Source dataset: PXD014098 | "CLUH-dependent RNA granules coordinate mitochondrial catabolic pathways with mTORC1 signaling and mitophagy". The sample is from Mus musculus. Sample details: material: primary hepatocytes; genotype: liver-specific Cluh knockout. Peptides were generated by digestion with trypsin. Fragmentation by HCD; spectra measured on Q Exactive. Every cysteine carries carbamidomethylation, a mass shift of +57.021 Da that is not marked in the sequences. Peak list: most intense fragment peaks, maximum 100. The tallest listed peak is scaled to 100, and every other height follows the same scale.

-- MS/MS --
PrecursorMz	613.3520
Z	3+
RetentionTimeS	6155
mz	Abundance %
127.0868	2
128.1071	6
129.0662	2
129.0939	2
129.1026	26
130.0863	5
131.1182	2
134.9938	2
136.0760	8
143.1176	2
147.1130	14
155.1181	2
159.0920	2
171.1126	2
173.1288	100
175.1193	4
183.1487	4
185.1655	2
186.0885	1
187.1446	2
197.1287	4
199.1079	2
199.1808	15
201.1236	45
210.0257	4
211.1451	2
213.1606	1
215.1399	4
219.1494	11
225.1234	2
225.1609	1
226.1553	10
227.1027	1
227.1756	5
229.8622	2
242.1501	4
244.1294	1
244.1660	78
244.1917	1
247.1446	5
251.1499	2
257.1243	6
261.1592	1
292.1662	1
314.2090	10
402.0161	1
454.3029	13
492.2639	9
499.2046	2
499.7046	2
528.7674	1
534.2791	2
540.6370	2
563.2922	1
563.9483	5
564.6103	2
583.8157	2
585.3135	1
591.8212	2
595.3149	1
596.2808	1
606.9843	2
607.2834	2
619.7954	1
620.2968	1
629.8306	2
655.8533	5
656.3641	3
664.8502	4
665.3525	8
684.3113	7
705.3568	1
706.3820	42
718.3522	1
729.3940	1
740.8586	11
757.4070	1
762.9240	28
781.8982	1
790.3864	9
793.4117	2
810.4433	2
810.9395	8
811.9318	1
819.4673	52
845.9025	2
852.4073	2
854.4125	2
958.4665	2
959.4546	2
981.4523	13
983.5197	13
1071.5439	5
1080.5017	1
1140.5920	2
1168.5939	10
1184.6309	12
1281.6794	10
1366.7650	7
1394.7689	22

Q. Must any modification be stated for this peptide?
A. No modification to report.

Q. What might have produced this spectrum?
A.
1) TVIITQEQRDTVPIPK 99%

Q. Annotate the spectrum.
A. 147.1130 y(1)+, 244.1660 y(2)+, 454.3029 y(4)+, 655.8533 y(11)++, 706.3820 y(12)++, 762.9240 y(13)++, 819.4673 y(14)++, 201.1236 b(2)+, 314.2090 b(3)+, 1184.6309 b(10)+, 129.1026 y(1)-H2O+, 130.0863 y(1)-NH3+, 226.1553 y(2)-H2O+, 583.8157 b(10)-H2O++, 173.1288 a(2)+, 183.1487 int(PI-CO), 185.1655 int(VI-CO), 187.1446 int(IT-CO), 197.1287 int(VP), 199.1808 int(II-CO), 211.1451 int(PI), 213.1606 int(VI), 215.1399 int(IT), 227.1756 int(II)